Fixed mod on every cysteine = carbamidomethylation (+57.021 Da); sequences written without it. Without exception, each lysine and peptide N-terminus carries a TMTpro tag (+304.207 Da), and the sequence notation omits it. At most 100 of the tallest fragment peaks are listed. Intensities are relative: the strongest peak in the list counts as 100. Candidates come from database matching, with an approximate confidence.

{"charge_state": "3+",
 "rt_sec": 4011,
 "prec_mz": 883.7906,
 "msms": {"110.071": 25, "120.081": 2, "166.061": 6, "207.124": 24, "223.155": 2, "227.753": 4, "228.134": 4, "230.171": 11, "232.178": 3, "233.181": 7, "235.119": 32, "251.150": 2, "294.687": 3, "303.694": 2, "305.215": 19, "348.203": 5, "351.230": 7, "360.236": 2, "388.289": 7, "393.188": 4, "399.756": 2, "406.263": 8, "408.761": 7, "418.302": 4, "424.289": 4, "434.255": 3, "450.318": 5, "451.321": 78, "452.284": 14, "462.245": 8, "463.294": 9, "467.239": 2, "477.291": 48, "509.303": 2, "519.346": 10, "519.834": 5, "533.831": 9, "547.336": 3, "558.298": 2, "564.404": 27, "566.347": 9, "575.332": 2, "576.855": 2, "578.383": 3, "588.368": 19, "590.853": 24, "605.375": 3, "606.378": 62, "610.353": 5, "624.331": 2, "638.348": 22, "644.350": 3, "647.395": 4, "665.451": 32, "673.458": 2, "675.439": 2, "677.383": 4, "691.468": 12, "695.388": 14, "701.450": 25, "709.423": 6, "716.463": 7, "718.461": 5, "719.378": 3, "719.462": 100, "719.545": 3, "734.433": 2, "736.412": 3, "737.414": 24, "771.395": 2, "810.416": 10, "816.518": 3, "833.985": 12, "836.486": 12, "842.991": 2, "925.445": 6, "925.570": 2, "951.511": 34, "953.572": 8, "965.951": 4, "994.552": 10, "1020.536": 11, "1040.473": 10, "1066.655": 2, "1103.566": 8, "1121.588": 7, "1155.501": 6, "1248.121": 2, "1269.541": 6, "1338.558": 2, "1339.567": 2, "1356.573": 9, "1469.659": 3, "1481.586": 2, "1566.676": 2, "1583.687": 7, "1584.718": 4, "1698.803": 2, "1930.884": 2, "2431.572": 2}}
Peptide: TLSIPHINLSNDDDDEDK [99%]
Modified residues: only the fixed ones
Molecular formula: C100[13C]14H183N25[15N]4O42
Monoisotopic mass: 2648.3426 Da
Error: +2.8 ppm
Matched intensity: 62%
Bonds covered: 17 of 17
Protein match: Lymphokine-activated killer T-cell-originated protein kinase (PBK, Q96KB5)
Taxon: Homo sapiens
Order taken from the database: none
Explained peaks: b4 at 719.46, y1 at 451.32, b3 at 606.38, b6²⁺ at 477.29, internal PH at 235.12, imm. H at 110.07, b4-H2O at 701.45, internal PH-CO at 207.12, b8²⁺ at 590.85, intact tag at 305.22, b3-H2O at 588.37, y3 at 695.39, a4 at 691.47, b2 at 519.35, y4 at 810.42, y6 at 1040.47, y9 at 1356.57, b7²⁺ at 533.83, y2 at 566.35, internal PHIN at 462.25, b1 at 406.26, b6 at 953.57, y11 at 1583.69, y5 at 925.45, y7 at 1155.50, y8 at 1269.54, y3²⁺ at 348.20, internal IN at 228.13, y14²⁺ at 965.95, y3-H2O at 677.38, b9²⁺ at 647.40, b5 at 816.52, a3 at 578.38, y10 at 1469.66, y9-H2O 13C at 1339.57, y9-H2O at 1338.56, internal HI at 251.15, internal PHINL at 575.33, y14 at 1930.88, y11-NH3 at 1566.68, internal HI-CO at 223.16, b7 at 1066.66

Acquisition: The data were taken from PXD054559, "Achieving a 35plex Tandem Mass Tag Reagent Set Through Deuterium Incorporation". The specimen is from Homo sapiens. Recorded for this sample: material: cells. Digestion enzyme: trypsin. Peptides were fragmented with HCD.